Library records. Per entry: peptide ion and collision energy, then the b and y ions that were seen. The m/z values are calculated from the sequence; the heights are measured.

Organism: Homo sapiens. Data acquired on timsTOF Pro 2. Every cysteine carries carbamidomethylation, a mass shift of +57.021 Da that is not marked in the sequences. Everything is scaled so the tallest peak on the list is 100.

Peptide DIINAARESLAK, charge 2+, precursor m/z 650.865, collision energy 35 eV
418.266 (int. 100) = y4
527.282 (int. 27) = b5
703.410 (int. 11) = y6
774.447 (int. 48) = y7
845.484 (int. 26) = y8
959.527 (int. 38) = y9
970.495 (int. 92) = b9
1072.611 (int. 87) = y10
1083.579 (int. 82) = b10
1154.616 (int. 67) = b11

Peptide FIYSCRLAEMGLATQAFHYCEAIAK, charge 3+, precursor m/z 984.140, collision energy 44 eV
261.160 (int. 100) = b2
496.237 (int. 75) = y8^2
569.771 (int. 62) = y9^2
664.810 (int. 87) = b11^2
671.286 (int. 63) = b5
691.344 (int. 62) = y6
721.352 (int. 70) = b12^2
755.361 (int. 88) = y13^2
807.394 (int. 68) = b14^2
854.408 (int. 16) = y7
906.942 (int. 71) = b16^2
970.456 (int. 88) = y17^2
991.467 (int. 37) = y8
1011.508 (int. 41) = b8
1049.006 (int. 74) = b18^2
1138.535 (int. 57) = y9
1140.551 (int. 70) = b9
1209.572 (int. 19) = y10
1210.553 (int. 68) = b20^2
1264.098 (int. 54) = y22^2
1275.074 (int. 56) = b21^2
1402.653 (int. 38) = b24^2
1512.734 (int. 15) = b13

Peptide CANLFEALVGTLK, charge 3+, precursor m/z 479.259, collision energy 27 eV
346.118 (int. 45) = b3
361.245 (int. 99) = y3
418.266 (int. 100) = y4
459.202 (int. 55) = b4
517.334 (int. 54) = y5
606.270 (int. 49) = b5
630.419 (int. 30) = y6
701.456 (int. 84) = y7
735.313 (int. 83) = b6
806.350 (int. 80) = b7
830.498 (int. 40) = y8
919.434 (int. 29) = b8
977.567 (int. 31) = y9
1090.651 (int. 40) = y10

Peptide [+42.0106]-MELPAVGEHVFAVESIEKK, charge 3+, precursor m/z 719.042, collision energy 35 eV
303.101 (int. 93) = b2
404.250 (int. 75) = y3
416.185 (int. 46) = b3
517.334 (int. 43) = y4
604.366 (int. 19) = y5
733.409 (int. 54) = y6
776.379 (int. 35) = b14^2
786.425 (int. 100) = y14^2
821.944 (int. 22) = y15^2
832.477 (int. 66) = y7
870.470 (int. 80) = y16^2
927.012 (int. 87) = y17^2
991.533 (int. 77) = y18^2
1050.583 (int. 53) = y9
1286.710 (int. 49) = y11

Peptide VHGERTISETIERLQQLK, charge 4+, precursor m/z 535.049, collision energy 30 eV
237.135 (int. 94) = b2
260.197 (int. 47) = y2
290.154 (int. 55) = b5^2
340.677 (int. 43) = b6^2
388.255 (int. 33) = y3
393.253 (int. 43) = y6^2
397.219 (int. 70) = b7^2
440.735 (int. 71) = b8^2
457.775 (int. 55) = y7^2
505.257 (int. 43) = b9^2
514.317 (int. 49) = y8^2
516.314 (int. 35) = y4
555.781 (int. 69) = b10^2
564.840 (int. 35) = y9^2
579.300 (int. 54) = b5
629.362 (int. 79) = y10^2
629.398 (int. 37) = y5
672.878 (int. 100) = y11^2
680.347 (int. 39) = b6
729.420 (int. 56) = y12^2
754.894 (int. 36) = b13^2
779.944 (int. 33) = y13^2
785.499 (int. 24) = y6
811.436 (int. 25) = b14^2
857.994 (int. 20) = y14^2
875.466 (int. 48) = b15^2
880.464 (int. 23) = b8
914.542 (int. 28) = y7
939.495 (int. 21) = b16^2
1009.506 (int. 40) = b9
1019.556 (int. 36) = y17^2
1027.626 (int. 24) = y8
1110.554 (int. 11) = b10
1128.674 (int. 31) = y9
1352.680 (int. 20) = b12

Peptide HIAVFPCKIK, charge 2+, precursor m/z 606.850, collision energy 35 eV
251.150 (int. 76) = b2
260.197 (int. 45) = y2
322.187 (int. 40) = b3
388.292 (int. 39) = y3
421.256 (int. 35) = b4
548.323 (int. 56) = y4
568.324 (int. 60) = b5
645.375 (int. 68) = y5
665.377 (int. 51) = b6
792.444 (int. 90) = y6
825.408 (int. 53) = b7
891.512 (int. 15) = y7
953.503 (int. 52) = b8
962.549 (int. 100) = y8
1066.587 (int. 36) = b9
1075.633 (int. 30) = y9

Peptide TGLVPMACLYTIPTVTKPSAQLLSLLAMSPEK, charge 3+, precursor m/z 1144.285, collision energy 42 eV
272.160 (int. 51) = b3
371.229 (int. 100) = b4
373.208 (int. 64) = y3
460.240 (int. 54) = y4
468.282 (int. 67) = b5
670.359 (int. 81) = b7
792.937 (int. 82) = y15^2
943.474 (int. 35) = b9
975.518 (int. 18) = y9
1056.093 (int. 87) = y20^2
1088.602 (int. 52) = y10
1106.537 (int. 69) = b10
1112.635 (int. 92) = y21^2
1400.782 (int. 43) = y13
1530.813 (int. 32) = y28^2